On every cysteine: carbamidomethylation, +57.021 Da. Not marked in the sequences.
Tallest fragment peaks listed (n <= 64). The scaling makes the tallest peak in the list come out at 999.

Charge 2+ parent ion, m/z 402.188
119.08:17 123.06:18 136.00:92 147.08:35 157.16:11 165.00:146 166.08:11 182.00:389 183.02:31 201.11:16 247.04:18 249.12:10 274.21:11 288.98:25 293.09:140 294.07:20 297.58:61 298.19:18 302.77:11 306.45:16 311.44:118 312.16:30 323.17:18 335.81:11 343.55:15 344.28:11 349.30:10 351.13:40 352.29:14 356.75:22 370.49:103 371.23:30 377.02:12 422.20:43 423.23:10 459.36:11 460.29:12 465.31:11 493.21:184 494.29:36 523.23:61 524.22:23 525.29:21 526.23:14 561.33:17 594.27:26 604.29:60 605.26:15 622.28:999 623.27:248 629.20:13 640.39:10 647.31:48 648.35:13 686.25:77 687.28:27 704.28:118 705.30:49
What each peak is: y1 = 182.00; y6 = 647.31; y7 = 704.28; b4 = 351.13; b5 = 422.20; b6 = 493.21; b7 = 622.28; y1-17 = 165.00; y2-18 = 293.09; y7-18 = 686.25; b7-18 = 604.29; a7 = 594.27; immonium Y = 136.00; b4 13C = 352.29; b5 13C = 423.23; b6 13C = 494.29; b7-18 13C = 605.26; b7 13C = 623.27; y6 13C = 648.35; y7-18 13C = 687.28; y7 13C = 705.30
Best candidate: VGGHAAEY (confident, 99%)
PTMs: none; Explained intensity: 76%; Precursor neutral mass: 802.361 Da; Specificity: one end was not made by the enzyme; Stretches of unproven order: G3-H4

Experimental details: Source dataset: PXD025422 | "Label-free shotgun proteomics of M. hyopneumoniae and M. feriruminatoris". Species in the dataset: Mesomycoplasma hyopneumoniae 232 and Mycoplasma feriruminatoris. Recorded for this sample: strain: 232; material: cells; medium: Hayflick medium without glucose with 0.5% sodium pyruvate; time: 48 h growth. Digest: trypsin. Instrument: LTQ Orbitrap Velos; fragmentation: CID. Fragments were measured at unit resolution, so match them within 0.5 m/z.